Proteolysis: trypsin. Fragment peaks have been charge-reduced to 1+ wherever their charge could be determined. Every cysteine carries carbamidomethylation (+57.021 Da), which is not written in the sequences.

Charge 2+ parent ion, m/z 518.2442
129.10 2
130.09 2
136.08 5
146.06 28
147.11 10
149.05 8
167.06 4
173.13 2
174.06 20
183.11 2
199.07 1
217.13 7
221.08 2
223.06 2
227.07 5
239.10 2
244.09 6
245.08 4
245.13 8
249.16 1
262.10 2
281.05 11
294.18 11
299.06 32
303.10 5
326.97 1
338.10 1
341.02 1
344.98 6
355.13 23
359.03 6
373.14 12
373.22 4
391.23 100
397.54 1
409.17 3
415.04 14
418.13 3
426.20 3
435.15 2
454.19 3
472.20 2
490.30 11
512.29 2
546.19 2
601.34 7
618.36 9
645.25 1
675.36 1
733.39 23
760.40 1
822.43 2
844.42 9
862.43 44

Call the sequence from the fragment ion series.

The neutral mass of the precursor (m/z 518.2442, 2+) is 1034.474 Da.

y series, C-terminal end first, starting from the mass of water plus a proton (19.018):
y1 147.11: +128.09 = K
y2 294.18: +147.07 = F
y3 391.23: +97.05 = P
y4 490.30: +99.07 = V
y5 618.36: +128.06 = Q
y6 733.39: +115.03 = D
y7 862.43: +129.04 = E
Beyond the last y ion, up to the whole peptide (MH+): 173.05 = M with the terminal +42.01

Start at 1.007 (a proton) and follow the b series from the N-terminus:
b1 174.06: +173.05 = M with the terminal +42.01
b2 303.10: +129.04 = E
b3 418.13: +115.03 = D
b4 546.19: +128.06 = Q
b5 645.25: +99.06 = V
The whole peptide (MH+ - H2O) lies 372.22 above the last b ion, matching a gap of unknown composition

Sequence matched: [Acetyl]-MEDQVPFK (theoretical mass 1034.474 Da).

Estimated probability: 99%
Interpreted peaks: 147.11 y1 | 294.18 y2 | 391.23 y3 | 490.30 y4 | 618.36 y5 | 733.39 y6 | 862.43 y7 | 174.06 b1 | 303.10 b2 | 418.13 b3 | 546.19 b4 | 645.25 b5 | 129.10 y1-H2O | 130.09 y1-NH3 | 373.22 y3-H2O | 601.34 y5-NH3 | 844.42 y7-H2O | 146.06 a1 | 217.13 internal PF-CO | 227.07 internal ED-H2O | 244.09 internal DQ | 245.08 internal ED | 245.13 internal PF | 355.13 internal EDQ-H2O | 373.14 internal EDQ | 472.20 internal EDQV